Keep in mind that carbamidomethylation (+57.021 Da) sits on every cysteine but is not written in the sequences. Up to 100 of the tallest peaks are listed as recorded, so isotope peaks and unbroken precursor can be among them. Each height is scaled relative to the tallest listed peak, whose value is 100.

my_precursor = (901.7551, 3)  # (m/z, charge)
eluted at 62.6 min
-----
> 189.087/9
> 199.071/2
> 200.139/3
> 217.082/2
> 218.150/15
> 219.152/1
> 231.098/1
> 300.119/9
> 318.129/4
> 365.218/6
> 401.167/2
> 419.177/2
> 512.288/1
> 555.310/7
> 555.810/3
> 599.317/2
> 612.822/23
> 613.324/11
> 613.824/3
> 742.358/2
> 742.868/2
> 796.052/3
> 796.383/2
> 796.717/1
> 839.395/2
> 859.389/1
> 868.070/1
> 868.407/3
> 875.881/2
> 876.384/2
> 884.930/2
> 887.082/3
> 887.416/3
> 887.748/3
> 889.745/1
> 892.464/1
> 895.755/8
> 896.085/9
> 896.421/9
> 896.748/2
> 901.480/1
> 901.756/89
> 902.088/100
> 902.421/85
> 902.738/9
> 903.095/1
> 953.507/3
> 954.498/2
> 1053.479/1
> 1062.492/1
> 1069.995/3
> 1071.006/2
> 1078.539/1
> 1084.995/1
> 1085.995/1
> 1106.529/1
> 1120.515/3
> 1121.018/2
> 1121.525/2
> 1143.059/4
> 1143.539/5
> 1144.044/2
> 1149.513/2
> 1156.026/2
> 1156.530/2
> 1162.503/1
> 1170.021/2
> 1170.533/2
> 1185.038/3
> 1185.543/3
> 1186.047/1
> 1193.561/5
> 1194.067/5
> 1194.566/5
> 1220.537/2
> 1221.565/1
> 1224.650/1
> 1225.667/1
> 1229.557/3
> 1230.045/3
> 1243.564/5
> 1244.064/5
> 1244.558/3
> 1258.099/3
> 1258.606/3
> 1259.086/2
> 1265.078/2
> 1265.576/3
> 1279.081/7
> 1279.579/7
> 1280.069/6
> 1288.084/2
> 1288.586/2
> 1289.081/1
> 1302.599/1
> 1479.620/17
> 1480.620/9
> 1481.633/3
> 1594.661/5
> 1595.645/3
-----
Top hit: TSETGSSGVERESGDDRPKESFFAK, probability 0.99
Calculated monoisotopic mass: 2702.2420 Da; Error: +0.6 ppm; Share of listed intensity explained: 85%; Bonds covered: 14 of 24; Taxon: Leishmania tarentolae; Neutral mass: 2702.243 Da; Residues the ladder does not order: G5-E10, R11-E12, S13-D15, P18-E20
Fragment matches: b2 at 189.087, SE-H2O internal at 199.071, y2-H2O at 200.139, SE internal at 217.082, y2 at 218.150, y2 13C at 219.152, ET internal at 231.098, b3-H2O at 300.119, b3 at 318.129, y3 at 365.218, b4-H2O at 401.167, b4 at 419.177, y4 at 512.288, y9++ at 555.310, y9++ 13C at 555.810, y5 at 599.317, y10++ at 612.822, y10++ 13C at 613.324, y10++ 13C2 at 613.824, y13++ at 742.358, y22+++ at 796.052, y22+++ 13C at 796.383, y22+++ 13C2 at 796.717, y24+++ at 868.070, y24+++ 13C at 868.407, b17++ at 875.881, b17++ 13C at 876.384, y15++ at 884.930, prec-H2O+++ at 895.755, prec-H2O+++ 13C at 896.085, prec-H2O+++ 13C2 at 896.421, prec-H2O+++ 13C3 at 896.748, prec+++ at 901.756, prec+++ 13C at 902.088, prec+++ 13C2 at 902.421, y8 at 953.507, y19-NH3++ at 1062.492, y21++ at 1143.059, b22++ at 1170.021, b22++ 13C at 1170.533, y22-NH3++ at 1185.038, y22-NH3++ 13C at 1185.543, y22-NH3++ 13C2 at 1186.047, y22++ at 1193.561, y22++ 13C at 1194.067, y22++ 13C2 at 1194.566, b12 at 1220.537, y10 at 1224.650, b23++ at 1243.564, b23++ 13C at 1244.064, b23++ 13C2 at 1244.558, y23++ at 1258.099, y23++ 13C at 1258.606, b24++ at 1279.081, b24++ 13C at 1279.579, b15 at 1479.620, b15 13C at 1480.620, b15 13C2 at 1481.633, b16 at 1594.661

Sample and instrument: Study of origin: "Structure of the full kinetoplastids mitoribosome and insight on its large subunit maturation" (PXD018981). Organisms in this study: Leishmania tarentolae and Trypanosoma cruzi cruzi. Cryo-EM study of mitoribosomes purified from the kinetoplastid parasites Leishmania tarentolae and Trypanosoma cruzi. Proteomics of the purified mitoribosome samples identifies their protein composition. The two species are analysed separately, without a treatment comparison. The protease used was trypsin. Peptides were fragmented with HCD and the spectra were recorded on Q Exactive.